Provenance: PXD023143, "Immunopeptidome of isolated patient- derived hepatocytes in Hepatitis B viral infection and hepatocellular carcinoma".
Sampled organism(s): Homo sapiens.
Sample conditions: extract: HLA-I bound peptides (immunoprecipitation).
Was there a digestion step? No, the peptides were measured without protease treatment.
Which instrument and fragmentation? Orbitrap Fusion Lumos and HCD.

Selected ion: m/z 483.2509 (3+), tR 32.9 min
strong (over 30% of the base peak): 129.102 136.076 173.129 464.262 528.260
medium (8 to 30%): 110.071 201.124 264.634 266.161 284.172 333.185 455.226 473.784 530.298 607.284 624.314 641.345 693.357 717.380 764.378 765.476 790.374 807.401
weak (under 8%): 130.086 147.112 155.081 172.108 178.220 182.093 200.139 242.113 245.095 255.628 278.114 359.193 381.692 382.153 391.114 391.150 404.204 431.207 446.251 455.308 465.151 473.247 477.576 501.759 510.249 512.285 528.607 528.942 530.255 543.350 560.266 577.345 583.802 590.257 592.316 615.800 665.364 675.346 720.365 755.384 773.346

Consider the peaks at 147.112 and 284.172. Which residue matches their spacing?
The gap equals 137.060 and corresponds to histidine (H), which has a residue mass of 137.059.

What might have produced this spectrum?
SLKSNYNLPM[+15.9949]HK - 99%

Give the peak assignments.
147.112 -> y1 | 284.172 -> y2 | 431.207 -> y3 | 528.260 -> y4 | 264.634 -> y4^2 | 641.345 -> y5 | 755.384 -> y6 | 560.266 -> y9^2 | 624.314 -> y10^2 | 201.124 -> b2 | 530.298 -> b5 | 693.357 -> b6 | 807.401 -> b7 | 404.204 -> b7^2 | 129.102 -> y1-H2O | 130.086 -> y1-NH3 | 266.161 -> y2-H2O | 464.262 -> y4-CH4SO | 510.249 -> y4-H2O | 577.345 -> y5-CH4SO | 592.316 -> y10-CH4SO^2 | 615.800 -> y10-NH3^2 | 512.285 -> b5-H2O | 675.346 -> b6-H2O | 790.374 -> b7-NH3 | 173.129 -> a2 | 665.364 -> a6 | 477.576 -> parent-NH3^3 | 245.095 -> internal PM[+15.9949] | 278.114 -> internal NY | 382.153 -> internal PM[+15.9949]H | 110.071 -> imm. H | 136.076 -> imm. Y

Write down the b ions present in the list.
b2, b5, b6 and b7.